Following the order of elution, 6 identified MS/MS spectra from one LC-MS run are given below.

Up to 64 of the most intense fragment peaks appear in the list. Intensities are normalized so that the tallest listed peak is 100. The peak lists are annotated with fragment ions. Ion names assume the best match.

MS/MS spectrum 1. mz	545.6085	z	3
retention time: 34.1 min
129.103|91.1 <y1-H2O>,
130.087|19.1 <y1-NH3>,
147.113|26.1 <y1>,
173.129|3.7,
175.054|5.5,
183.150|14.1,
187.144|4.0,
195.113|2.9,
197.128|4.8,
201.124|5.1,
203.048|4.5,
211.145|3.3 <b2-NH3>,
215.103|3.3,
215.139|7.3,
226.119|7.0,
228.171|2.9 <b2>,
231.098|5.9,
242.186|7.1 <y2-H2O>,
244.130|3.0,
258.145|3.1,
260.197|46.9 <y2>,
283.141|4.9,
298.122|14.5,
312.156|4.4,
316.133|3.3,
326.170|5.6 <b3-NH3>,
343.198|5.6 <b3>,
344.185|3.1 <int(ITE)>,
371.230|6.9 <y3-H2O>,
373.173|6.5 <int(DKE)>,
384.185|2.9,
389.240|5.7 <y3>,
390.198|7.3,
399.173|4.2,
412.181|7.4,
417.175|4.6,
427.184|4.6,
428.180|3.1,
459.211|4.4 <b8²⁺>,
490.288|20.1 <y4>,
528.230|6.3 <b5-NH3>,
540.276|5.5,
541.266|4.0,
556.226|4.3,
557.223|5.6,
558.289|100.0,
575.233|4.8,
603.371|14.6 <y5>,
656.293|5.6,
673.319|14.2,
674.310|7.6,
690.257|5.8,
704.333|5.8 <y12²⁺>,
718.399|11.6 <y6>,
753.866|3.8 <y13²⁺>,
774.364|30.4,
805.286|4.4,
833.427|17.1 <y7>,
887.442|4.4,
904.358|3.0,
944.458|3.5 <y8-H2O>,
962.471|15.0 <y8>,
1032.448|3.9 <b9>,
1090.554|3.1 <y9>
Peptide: KVDSDKEDDITELK
Conf.: very high, 99%
Molecular formula: C68H115N17O29
Matched intensity: 50%
Neutral mass: 1633.804 Da

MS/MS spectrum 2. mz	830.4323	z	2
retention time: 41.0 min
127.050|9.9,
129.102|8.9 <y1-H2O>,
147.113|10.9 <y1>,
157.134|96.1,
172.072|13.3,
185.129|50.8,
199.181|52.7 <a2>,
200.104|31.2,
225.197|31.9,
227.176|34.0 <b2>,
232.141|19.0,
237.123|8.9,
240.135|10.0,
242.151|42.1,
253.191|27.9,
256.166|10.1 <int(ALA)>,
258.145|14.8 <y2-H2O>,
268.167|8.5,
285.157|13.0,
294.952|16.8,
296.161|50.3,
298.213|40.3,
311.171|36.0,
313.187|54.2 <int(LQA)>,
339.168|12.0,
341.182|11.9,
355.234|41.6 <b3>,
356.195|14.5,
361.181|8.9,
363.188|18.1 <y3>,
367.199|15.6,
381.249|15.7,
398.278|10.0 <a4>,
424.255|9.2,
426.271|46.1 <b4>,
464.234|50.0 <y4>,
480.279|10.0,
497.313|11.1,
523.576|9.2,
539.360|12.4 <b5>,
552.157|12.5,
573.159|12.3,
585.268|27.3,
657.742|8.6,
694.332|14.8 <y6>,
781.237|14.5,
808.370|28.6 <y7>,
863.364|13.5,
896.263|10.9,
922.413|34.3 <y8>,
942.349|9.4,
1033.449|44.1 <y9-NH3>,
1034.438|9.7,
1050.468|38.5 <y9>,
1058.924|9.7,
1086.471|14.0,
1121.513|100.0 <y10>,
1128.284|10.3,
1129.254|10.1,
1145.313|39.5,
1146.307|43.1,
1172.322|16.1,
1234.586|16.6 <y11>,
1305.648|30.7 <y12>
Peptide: LLQALAQNNTETSEK
Conf.: very high, 99%
Molecular formula: C69H118N20O27
Matched intensity: 43%
Neutral mass: 1658.850 Da

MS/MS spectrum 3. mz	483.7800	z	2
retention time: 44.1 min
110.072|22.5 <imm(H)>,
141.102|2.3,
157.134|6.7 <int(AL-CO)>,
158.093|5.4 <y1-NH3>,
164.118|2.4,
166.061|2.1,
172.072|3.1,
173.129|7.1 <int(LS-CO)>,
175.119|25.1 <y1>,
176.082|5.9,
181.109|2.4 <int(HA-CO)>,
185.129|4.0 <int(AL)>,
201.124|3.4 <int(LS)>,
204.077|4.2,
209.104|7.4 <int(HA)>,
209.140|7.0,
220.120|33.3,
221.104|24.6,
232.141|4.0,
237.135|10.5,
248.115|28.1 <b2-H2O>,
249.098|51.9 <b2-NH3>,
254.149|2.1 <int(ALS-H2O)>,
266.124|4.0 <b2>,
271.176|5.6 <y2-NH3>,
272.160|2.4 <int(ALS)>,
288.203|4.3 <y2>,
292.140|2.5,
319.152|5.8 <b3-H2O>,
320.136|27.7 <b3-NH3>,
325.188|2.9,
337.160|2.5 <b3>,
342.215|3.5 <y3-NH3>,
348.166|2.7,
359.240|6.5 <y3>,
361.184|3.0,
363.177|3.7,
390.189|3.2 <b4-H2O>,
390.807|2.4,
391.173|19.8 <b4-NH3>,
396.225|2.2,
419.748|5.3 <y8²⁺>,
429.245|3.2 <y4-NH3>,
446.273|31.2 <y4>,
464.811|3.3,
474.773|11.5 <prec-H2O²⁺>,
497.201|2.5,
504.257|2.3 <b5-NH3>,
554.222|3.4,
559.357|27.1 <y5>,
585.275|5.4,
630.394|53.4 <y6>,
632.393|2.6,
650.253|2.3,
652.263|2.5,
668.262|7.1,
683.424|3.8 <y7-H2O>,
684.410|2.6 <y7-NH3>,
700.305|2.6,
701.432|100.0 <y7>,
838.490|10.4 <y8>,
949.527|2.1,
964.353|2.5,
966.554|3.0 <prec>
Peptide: QHAALSALR
Conf.: very high, 99%
Molecular formula: C41H71N15O12
Matched intensity: 77%
Neutral mass: 965.545 Da

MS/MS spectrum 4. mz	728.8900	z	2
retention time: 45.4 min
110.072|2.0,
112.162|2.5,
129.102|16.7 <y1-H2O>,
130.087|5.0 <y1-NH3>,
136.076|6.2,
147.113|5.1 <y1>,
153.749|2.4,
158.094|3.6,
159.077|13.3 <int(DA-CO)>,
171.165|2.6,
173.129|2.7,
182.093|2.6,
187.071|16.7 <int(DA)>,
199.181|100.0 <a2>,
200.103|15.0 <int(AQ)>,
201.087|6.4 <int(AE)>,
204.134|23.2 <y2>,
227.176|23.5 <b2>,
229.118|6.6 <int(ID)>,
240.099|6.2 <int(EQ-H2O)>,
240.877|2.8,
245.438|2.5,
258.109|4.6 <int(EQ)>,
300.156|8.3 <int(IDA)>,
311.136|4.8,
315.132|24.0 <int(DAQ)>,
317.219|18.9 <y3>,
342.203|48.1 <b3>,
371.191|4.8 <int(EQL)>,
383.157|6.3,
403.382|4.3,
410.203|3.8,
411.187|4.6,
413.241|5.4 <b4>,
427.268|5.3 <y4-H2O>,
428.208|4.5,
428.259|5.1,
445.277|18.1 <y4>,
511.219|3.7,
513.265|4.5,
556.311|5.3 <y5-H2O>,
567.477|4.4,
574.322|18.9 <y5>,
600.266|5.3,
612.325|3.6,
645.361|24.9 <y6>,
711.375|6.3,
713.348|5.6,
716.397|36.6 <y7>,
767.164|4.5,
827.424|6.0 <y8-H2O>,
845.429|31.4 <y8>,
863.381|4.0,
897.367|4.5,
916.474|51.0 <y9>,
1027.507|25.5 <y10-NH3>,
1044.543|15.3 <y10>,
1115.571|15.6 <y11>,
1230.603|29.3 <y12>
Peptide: LIDAQAEAAEQLGK
Conf.: high, 90%
Molecular formula: C62H105N17O23
Matched intensity: 85%
Neutral mass: 1455.765 Da

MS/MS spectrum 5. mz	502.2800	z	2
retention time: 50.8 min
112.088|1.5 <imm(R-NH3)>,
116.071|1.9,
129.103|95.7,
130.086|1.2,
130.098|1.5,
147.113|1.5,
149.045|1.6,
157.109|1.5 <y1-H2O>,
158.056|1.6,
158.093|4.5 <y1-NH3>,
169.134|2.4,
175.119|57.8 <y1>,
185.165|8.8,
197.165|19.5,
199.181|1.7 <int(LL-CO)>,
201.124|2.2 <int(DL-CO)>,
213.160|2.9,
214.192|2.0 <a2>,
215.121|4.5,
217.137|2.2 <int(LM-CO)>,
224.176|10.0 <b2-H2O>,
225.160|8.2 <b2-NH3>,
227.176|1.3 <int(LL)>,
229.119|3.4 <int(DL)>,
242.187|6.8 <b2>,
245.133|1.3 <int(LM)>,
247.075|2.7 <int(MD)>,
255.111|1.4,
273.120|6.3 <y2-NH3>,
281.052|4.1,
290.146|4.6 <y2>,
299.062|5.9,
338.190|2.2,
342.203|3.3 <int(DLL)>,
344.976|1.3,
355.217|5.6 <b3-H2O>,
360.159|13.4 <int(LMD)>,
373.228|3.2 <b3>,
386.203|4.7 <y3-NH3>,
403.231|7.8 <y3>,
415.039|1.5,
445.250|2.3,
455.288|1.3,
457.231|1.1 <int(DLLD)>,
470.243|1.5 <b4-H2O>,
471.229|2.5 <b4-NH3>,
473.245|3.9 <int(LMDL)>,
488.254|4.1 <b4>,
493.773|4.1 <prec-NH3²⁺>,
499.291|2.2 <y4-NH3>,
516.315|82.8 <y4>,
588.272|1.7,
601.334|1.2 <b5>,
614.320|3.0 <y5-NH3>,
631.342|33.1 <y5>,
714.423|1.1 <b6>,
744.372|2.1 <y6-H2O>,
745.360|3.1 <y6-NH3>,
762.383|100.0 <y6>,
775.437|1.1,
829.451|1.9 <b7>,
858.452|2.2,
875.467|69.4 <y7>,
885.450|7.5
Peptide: KLMDLLDR
Conf.: high, 90%
Molecular formula: C43H78N12O13S
Matched intensity: 73%
Neutral mass: 1002.545 Da

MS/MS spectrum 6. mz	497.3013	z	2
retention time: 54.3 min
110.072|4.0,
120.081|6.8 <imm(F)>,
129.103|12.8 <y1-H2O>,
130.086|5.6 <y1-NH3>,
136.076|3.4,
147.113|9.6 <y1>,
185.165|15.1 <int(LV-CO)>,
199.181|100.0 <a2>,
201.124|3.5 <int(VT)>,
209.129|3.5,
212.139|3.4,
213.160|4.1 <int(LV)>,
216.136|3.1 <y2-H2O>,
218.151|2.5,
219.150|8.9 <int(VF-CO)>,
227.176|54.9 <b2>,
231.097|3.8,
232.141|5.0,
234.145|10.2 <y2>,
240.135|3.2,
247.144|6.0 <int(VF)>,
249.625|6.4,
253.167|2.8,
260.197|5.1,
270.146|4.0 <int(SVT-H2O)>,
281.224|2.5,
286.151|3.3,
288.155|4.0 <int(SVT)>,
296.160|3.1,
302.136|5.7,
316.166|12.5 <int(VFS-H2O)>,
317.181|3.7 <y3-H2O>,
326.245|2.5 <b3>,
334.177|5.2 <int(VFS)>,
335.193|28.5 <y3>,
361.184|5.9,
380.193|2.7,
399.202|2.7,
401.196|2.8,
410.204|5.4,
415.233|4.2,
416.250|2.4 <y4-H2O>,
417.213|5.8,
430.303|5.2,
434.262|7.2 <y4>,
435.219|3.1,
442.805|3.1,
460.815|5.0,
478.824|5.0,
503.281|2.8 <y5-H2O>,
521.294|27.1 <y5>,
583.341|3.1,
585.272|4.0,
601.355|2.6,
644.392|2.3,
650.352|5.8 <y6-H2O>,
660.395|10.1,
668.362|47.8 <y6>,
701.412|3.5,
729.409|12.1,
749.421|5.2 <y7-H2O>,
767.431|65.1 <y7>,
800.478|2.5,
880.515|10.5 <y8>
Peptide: ILVFSVTSK
Conf.: very high, 99%
Molecular formula: C47H80N10O13
Matched intensity: 76%
Neutral mass: 992.588 Da

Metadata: In terms of species, the sample is from Homo sapiens. Fragmented using HCD.